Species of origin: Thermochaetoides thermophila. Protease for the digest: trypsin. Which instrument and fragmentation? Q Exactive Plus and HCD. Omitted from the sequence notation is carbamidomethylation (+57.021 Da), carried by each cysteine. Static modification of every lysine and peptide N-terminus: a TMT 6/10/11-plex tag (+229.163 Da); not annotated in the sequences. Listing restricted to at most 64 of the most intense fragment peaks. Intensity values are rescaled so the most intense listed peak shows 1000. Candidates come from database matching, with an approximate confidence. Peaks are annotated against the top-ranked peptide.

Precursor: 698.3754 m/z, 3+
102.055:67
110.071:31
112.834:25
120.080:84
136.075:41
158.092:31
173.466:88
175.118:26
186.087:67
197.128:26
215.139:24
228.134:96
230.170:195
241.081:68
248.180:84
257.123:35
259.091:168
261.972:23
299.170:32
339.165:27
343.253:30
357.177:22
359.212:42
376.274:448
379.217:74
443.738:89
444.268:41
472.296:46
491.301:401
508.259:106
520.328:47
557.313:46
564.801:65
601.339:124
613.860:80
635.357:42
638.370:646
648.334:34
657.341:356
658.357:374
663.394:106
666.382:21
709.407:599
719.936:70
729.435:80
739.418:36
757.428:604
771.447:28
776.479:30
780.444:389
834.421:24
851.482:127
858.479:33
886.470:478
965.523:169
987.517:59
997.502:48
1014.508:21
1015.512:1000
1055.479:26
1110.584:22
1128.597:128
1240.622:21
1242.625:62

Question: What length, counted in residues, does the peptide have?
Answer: Number of residues: 15.

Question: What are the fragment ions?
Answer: y1 +K (376.274), y2 +D (491.301), y3 +F (638.370), y4 +A (709.407), y5 +A (780.444), y6 +A (851.482), y7 +N (965.523), b1 +E (359.212), b2 +L (472.296), b3 +E (601.339), b4 +G (658.357), b5 +V (757.428), b6 +E (886.470), b7 +E (1015.512), b8 +I (1128.597), b5-H2O (739.418), b7-H2O (997.502), b8-H2O (1110.584), a5 (729.435), a6 (858.479), a7 (987.517), int. NA-CO (158.092), int. NA (186.087), int. IN (228.134), int. EE-H2O (241.081), int. NAA (257.123), int. EE (259.091), int. INA (299.170), int. EIN-H2O (339.165), int. EIN (357.177), E immonium (102.055), F immonium (120.080), whole tag (230.170)

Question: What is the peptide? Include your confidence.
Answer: ELEGVEEINAAAFDK
Assignment confidence: very strong

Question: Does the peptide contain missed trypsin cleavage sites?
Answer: None present.

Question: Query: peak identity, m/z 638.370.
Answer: m/z 638.370 represents y3, namely the last 3 residues (FDK), charge 1+.

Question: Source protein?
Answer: Calcium-transporting ATPase (CTHT_0049840, G0SBD2, Chaetomium thermophilum), residues 707 to 721.

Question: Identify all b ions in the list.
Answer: b1, b2, b3, b4, b5, b6, b7 and b8.